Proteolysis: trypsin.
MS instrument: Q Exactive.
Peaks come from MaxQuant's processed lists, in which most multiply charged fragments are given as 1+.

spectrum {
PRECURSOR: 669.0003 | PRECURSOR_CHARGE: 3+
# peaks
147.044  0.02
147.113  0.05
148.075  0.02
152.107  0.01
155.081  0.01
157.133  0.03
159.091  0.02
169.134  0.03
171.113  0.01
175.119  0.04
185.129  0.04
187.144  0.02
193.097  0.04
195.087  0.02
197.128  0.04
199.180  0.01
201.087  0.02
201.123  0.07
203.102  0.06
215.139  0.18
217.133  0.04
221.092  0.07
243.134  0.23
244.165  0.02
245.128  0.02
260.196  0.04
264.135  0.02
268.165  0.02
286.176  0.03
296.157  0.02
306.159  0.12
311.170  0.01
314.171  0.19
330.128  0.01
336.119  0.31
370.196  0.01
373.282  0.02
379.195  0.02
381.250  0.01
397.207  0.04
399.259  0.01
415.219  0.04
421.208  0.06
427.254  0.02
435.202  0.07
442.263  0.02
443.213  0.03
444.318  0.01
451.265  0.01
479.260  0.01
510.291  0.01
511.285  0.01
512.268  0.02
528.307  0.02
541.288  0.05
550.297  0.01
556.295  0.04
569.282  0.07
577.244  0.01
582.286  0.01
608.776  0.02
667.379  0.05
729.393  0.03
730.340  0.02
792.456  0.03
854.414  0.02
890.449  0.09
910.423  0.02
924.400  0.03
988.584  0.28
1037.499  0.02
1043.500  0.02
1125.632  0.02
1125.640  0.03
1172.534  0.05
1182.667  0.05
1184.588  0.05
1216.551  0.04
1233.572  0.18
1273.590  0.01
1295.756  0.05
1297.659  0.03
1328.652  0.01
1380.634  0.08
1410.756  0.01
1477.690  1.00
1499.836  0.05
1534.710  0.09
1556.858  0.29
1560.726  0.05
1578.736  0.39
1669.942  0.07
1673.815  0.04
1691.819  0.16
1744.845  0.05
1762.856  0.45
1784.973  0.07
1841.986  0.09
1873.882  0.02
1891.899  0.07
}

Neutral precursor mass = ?
2003.979 Da, where the mass equals 3 times (m/z − 1.00728).

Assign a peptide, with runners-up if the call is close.
LEALTPFPMDAIRDEMR
Confidence: 99%

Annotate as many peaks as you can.
y1	175.119
y2	306.159
y3	435.202
y7	890.449
y10	1233.572
y11	1380.634
y12	1477.690
y13	1578.736
y14	1691.819
y15	1762.856
y16	1891.899
b2	243.134
b3	314.171
b4	427.254
b5	528.307
y10-NH3	1216.551
y10-NH3(2+)	608.776
y12-H2O(2+)	730.340
y13-H2O	1560.726
y14-H2O	1673.815
y15-H2O	1744.845
y16-H2O	1873.882
b3-H2O	296.157
b5-H2O	510.291
a2	215.139
a3	286.176
a4	399.259
internal AL-CO	157.133
internal AL	185.129
internal EA	201.087
internal PF-CO	217.133
internal PF	245.128
internal EALT	415.219

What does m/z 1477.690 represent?
m/z 1477.690 is due to y12, that is, the last 12 residues (PFPMDAIRDEMR), charge 1+.

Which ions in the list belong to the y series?
y1, y2, y3, y7, y10, y11, y12, y13, y14, y15 and y16.

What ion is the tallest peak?
m/z 1477.690, ion y12, the last 12 residues (PFPMDAIRDEMR), charge 1+.